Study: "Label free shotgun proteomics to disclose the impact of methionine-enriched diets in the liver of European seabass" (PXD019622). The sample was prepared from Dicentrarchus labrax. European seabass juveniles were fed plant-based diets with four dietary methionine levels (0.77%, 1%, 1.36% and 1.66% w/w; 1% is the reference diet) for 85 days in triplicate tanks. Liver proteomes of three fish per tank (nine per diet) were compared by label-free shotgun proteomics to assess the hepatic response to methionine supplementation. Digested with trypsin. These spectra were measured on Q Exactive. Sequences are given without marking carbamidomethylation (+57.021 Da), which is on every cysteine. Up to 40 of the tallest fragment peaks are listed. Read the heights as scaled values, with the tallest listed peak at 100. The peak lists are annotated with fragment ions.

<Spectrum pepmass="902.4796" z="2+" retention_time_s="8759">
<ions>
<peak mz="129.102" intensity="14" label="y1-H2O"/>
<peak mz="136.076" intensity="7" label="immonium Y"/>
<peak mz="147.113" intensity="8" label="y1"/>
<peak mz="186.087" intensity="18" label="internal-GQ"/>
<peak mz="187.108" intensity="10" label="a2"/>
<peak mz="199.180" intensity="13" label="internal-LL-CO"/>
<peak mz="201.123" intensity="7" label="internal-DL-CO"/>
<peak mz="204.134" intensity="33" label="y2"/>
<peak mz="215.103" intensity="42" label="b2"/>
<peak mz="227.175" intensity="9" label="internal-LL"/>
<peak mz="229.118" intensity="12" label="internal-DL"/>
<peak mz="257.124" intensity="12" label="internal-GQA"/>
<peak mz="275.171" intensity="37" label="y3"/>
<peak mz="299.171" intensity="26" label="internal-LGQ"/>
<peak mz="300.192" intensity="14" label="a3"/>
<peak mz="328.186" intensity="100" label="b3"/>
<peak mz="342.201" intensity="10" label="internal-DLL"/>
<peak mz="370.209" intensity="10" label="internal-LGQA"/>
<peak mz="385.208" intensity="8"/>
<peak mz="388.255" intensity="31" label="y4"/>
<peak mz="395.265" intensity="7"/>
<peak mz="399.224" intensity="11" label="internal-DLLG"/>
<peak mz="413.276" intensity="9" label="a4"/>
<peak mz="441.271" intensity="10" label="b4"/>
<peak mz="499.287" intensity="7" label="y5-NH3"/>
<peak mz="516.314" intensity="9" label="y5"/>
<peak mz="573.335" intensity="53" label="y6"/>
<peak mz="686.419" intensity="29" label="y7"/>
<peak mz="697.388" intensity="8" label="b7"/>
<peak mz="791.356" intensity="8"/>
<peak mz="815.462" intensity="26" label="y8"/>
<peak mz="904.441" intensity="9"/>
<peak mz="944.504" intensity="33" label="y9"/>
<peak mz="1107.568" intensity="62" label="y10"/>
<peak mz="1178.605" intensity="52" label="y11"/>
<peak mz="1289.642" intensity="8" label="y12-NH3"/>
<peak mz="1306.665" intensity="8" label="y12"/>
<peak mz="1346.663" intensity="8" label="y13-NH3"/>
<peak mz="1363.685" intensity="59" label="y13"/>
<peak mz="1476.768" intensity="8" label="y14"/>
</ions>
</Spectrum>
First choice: VDLLGQAYEELGQLAGK, firm, 99%
Mods: none; Elemental formula: C80H130N20O27; Theoretical neutral mass: 1802.9414 Da; Matched intensity: 96%; Bonds covered: 15 of 16; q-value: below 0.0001; Protein's organism: Dicentrarchus labrax; Neutral mass: 1802.945 Da; Order not shown by the fragments: V1-D2